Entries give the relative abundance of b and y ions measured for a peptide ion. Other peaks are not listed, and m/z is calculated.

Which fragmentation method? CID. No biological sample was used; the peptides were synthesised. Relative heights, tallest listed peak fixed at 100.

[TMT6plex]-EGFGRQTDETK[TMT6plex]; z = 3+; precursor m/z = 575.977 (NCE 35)
359.21 6 b1
376.28 11 y1
388.72 10 b5(2+)
416.23 2 b2
452.75 3 b6(2+)
477.32 17 y2
503.27 4 b7(2+)
553.80 16 y7(2+)
560.78 100 b8(2+)
563.30 8 b3
582.31 1 y8(2+)
606.37 38 y3
620.32 6 b4
625.30 9 b9(2+)
655.85 2 y9(2+)
675.83 3 b10(2+)
684.36 25 y10(2+)
721.39 8 y4
776.43 12 b5
822.44 5 y5
950.50 2 y6
1120.56 1 b8

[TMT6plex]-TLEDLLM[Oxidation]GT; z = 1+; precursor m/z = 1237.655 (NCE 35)
444.30 6 b2
801.46 100 b5
914.54 63 b6
1061.58 37 b7
1118.60 22 b8

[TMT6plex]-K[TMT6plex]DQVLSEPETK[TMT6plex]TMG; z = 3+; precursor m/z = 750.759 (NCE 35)
294.22 2 b1(2+)
308.13 1 y3
351.73 48 b2(2+)
415.76 22 b3(2+)
465.29 32 b4(2+)
496.77 13 y7(2+)
521.84 37 b5(2+)
561.29 3 y8(2+)
565.35 30 b6(2+)
587.43 5 b1
629.87 100 b7(2+)
665.39 8 y4
678.40 9 b8(2+)
702.46 9 b2
710.88 6 y11(2+)
742.92 4 b9(2+)
766.43 12 y5
793.45 3 b10(2+)
830.51 2 b3
895.48 5 y6
929.58 6 b4
972.07 3 b11(2+)
992.53 75 y7
1042.67 5 b5
1121.57 9 y8
1129.70 3 b6
1208.60 16 y9
1258.74 15 b7
1321.69 7 y10
1420.76 2 y11
1548.81 6 y12

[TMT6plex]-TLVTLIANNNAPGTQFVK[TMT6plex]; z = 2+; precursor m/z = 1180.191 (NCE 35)
376.28 8 y1
444.30 8 b2
475.34 5 y2
543.37 15 b3
622.41 7 y3
644.42 19 b4
750.47 5 y4
757.50 34 b5
851.52 3 y5
870.59 45 b6
908.54 5 y6
941.62 25 b7
958.54 1 y16(2+)
1005.59 100 y7
1055.67 12 b8
1076.63 20 y8
1169.71 2 b9
1190.67 6 y9
1283.75 14 b10
1304.72 12 y10
1354.79 48 b11
1418.76 19 y11
1489.80 38 y12
1602.88 14 y13
1609.91 3 b14
1715.96 5 y14
1737.97 2 b15
1817.01 8 y15
1885.04 2 b16
1916.08 2 y16
1984.11 6 b17

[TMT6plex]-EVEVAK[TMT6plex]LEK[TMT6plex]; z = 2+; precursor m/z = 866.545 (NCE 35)
359.21 29 b1
376.28 73 y1
458.28 17 b2
488.33 7 y4(2+)
505.32 24 y2
523.85 18 y5(2+)
557.85 17 b6(2+)
573.39 36 y6(2+)
587.32 83 b3
614.39 7 b7(2+)
618.40 58 y3
637.91 10 y7(2+)
678.91 25 b8(2+)
686.39 66 b4
687.44 100 y8(2+)
757.43 33 b5
975.66 49 y4
1046.70 59 y5
1114.69 43 b6
1145.77 47 y6
1227.77 34 b7
1274.81 29 y7
1356.81 90 b8
1373.88 53 y8

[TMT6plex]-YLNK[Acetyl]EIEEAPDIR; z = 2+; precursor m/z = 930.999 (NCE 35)
288.20 100 y2
393.23 25 b1
403.23 2 y3
500.28 12 y4
506.32 13 b2
571.32 58 y5
581.32 2 b7(2+)
620.36 17 b3
621.32 11 y10(2+)
645.84 2 b8(2+)
678.34 2 y11(2+)
681.36 1 b9(2+)
700.36 17 y6
729.89 4 b10(2+)
734.89 3 y12(2+)
787.40 2 b11(2+)
790.47 20 b4
829.41 18 y7
843.94 2 b12(2+)
919.51 32 b5
942.49 11 y8
1032.59 26 b6
1071.53 9 y9
1161.64 26 b7
1241.64 5 y10
1290.68 35 b8
1355.68 7 y11
1361.71 22 b9
1468.76 8 y12
1573.79 30 b11
1686.88 3 b12

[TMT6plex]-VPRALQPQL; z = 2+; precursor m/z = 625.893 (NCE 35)
260.16 2 y2
329.24 33 b1
357.21 33 y3
383.76 3 b5(2+)
447.79 31 b6(2+)
485.27 1 y4
496.32 16 b7(2+)
560.35 100 b8(2+)
582.39 3 b3
653.43 2 b4
766.51 9 b5
825.49 1 y7
894.57 58 b6
922.55 92 y8

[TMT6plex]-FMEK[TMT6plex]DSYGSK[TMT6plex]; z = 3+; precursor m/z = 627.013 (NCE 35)
376.28 4 y1
377.24 6 b1
463.31 4 y2
497.79 4 b4(2+)
508.28 4 b2
520.33 14 y3
555.31 100 b5(2+)
598.82 8 b6(2+)
621.86 3 y7(2+)
637.32 6 b3
680.35 9 b7(2+)
683.39 6 y4
686.38 5 y8(2+)
708.87 5 b8(2+)
751.90 25 y9(2+)
770.42 40 y5
885.45 3 y6
1109.61 2 b5

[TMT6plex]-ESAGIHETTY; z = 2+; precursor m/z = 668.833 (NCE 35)
283.13 3 y2
359.21 3 b1
384.18 2 y3
412.73 55 b6(2+)
446.24 2 b2
477.25 100 b7(2+)
489.73 2 y9(2+)
513.22 8 y4
517.28 5 b3
527.77 94 b8(2+)
574.30 12 b4
578.30 70 b9(2+)
650.28 61 y5
687.39 46 b5
763.36 1 y6
820.38 2 y7
824.45 25 b6
953.49 12 b7
978.45 2 y9
1054.54 1 b8

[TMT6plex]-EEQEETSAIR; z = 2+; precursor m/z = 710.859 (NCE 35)
288.20 3 y2
359.24 47 y3
446.27 9 y4
467.24 2 y8(2+)
488.26 65 b2
531.76 1 y9(2+)
547.32 79 y5
616.31 42 b3
676.36 55 y6
745.36 74 b4
805.41 25 y7
874.40 100 b5
933.46 51 y8
975.45 22 b6
1062.51 80 y9
1133.52 72 b8
1246.60 70 b9

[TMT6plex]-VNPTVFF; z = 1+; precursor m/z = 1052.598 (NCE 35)
329.24 14 b1
412.22 4 y3
443.28 56 b2
540.33 6 b3
610.32 3 y5
641.38 48 b4
724.37 7 y6
740.45 100 b5
887.52 39 b6

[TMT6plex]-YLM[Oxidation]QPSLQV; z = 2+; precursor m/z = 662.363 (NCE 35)
246.14 15 y2
359.23 5 y3
393.23 2 b1
446.26 2 y4
506.32 11 b2
543.31 49 y5
653.35 100 b3
671.37 6 y6
781.41 87 b4
818.41 6 y7
878.46 1 b5
931.49 2 y8
965.50 13 b6
1078.58 61 b7

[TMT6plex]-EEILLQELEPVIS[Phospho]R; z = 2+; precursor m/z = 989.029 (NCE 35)
342.12 4 y2
359.21 8 b1
447.23 7 y7(2+)
455.20 3 y3
488.26 14 b2
511.75 6 y8(2+)
554.27 17 y4
575.78 6 y9(2+)
601.34 16 b3
632.32 7 y10(2+)
651.32 23 y5
688.86 11 y11(2+)
714.42 27 b4
745.40 38 y12(2+)
780.37 11 y6
809.93 17 y13(2+)
827.51 27 b5
893.45 38 y7
955.57 100 b6
1022.49 7 y8
1084.61 27 b7
1150.55 8 y9
1197.69 21 b8
1263.63 11 y10
1326.74 53 b9
1376.72 8 y11
1423.79 4 b10
1489.80 5 y12
1522.86 5 b11
1618.85 4 y13
1635.94 9 b12
1802.94 5 b13

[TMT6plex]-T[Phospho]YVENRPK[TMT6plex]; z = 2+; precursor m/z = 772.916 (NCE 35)
372.24 6 y4(2+)
376.28 35 y1
411.18 23 b1
436.76 2 y5(2+)
473.33 88 y2
486.30 4 y6(2+)
536.75 3 b6(2+)
567.83 21 y7(2+)
574.25 9 b2
585.28 18 b7(2+)
629.43 21 y3
673.32 36 b3
743.47 100 y4
802.36 41 b4
872.52 37 y5
916.40 12 b5
971.58 35 y6
1072.50 30 b6
1134.65 90 y7
1169.56 3 b7